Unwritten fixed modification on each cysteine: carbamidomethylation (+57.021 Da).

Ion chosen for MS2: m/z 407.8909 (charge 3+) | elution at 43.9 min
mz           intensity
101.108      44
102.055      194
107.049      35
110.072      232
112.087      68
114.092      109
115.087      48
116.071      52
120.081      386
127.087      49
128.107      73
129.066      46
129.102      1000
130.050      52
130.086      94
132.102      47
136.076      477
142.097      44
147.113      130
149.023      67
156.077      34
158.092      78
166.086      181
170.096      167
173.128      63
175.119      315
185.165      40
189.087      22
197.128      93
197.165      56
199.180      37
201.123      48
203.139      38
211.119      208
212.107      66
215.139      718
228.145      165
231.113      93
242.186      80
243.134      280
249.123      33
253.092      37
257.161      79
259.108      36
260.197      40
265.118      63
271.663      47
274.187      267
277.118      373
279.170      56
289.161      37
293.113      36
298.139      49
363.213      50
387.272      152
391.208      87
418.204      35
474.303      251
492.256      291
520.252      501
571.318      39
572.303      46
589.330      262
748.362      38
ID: ARYEIN(+0.98)SLVR
Match confidence: 0.99
Modifications: deamidation on N6; Elemental formula: C53H88N16O17; Monoisotopic mass: 1220.6513 Da; Mass error: -0.4 ppm; Explained intensity: 40%; Bond coverage: 8 of 9; Taxon: Equus caballus; Observed mass: 1220.651 Da; Order not fixed by the main ion series: A1-R2
Interpreted peaks: immonium E at 102.06; immonium R-NH3 at 112.09; immonium Y at 136.08; y1-NH3 at 158.09; y1 at 175.12; b2-NH3 at 211.12; b2 at 228.15; y2-NH3 at 257.16; y2 at 274.19; a3 at 363.21; y3 at 387.27; b3 at 391.21; b7++ at 418.20; y4 at 474.30; a4 at 492.26; b4 at 520.25; y5-H2O at 571.32; y5-NH3 at 572.30; y5 at 589.33; b6 at 748.36

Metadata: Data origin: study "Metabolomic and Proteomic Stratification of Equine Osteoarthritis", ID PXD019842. The sample was prepared from Equus caballus. The sample: material: synovial fluid; extract: ProteoMiner depleted. The peptides result from digestion with trypsin. Acquired on Q Exactive.